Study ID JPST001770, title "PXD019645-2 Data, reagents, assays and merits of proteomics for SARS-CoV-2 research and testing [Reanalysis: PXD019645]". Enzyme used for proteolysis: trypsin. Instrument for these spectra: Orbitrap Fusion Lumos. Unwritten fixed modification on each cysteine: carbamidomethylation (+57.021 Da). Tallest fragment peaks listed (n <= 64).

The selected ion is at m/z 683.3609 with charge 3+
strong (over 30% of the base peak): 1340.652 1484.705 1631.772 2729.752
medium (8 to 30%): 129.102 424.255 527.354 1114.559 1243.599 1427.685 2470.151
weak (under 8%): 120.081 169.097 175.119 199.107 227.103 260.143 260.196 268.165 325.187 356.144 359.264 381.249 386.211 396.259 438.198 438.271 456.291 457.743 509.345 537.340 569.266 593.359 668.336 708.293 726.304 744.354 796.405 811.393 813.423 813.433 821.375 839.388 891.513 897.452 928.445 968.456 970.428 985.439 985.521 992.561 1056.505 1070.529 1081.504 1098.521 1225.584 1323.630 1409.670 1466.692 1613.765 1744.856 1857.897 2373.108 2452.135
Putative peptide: REPADVPYQTGQLHPAIR - 90%
Molecular formula: C90H142N28O27
Calculated monoisotopic mass: 2047.0599 Da
Precursor error: +0.5 ppm
Matched intensity: 5%
Cleavages seen: 7 of 17
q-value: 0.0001
Precursor neutral mass: 2047.061 Da
Order not shown by the fragments: R1-D5, P7-Y8, G11-H14, P15-I17
Assigned peaks:
175.119 y1
456.291 y4
891.513 y8
992.561 y9
569.266 b5
668.336 b6
928.445 b8
1056.505 b9